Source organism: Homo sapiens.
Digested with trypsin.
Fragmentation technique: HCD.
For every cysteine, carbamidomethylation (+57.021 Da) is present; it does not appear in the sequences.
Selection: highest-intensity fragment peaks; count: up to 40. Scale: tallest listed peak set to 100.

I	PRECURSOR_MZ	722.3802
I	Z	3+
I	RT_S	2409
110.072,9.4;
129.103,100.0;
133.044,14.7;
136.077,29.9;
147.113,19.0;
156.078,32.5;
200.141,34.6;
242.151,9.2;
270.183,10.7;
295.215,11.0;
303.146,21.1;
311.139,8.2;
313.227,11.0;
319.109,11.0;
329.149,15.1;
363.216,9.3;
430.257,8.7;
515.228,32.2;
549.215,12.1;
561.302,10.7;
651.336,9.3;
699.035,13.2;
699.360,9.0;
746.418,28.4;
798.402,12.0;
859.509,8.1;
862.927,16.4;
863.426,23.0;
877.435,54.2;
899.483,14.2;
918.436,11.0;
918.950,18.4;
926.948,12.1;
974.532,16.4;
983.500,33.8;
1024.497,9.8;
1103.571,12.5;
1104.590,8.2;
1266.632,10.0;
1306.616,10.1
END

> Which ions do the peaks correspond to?
129.103 (y1-H2O); 136.077 (Imm-Y); 147.113 (y1); 200.141 (b2); 242.151 (LQ internal); 295.215 (b3-H2O); 313.227 (b3); 430.257 (y8++); 561.302 (y5); 746.418 (y7); 798.402 (y14++); 859.509 (y8); 862.927 (y15++); 863.426 (y15++ M+1); 899.483 (b8); 918.436 (y16-NH3++); 926.948 (y16++); 974.532 (y9); 983.500 (y17++); 1103.571 (y10); 1266.632 (y11); 1306.616 (b11)

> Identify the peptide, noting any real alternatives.
AKLQESIEYEDLGKNNSVK (high, 99%)

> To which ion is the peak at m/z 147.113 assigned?
It is y1 at m/z 147.113: the last residue (K), charge 1+.

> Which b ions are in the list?
b2, b3, b8 and b11.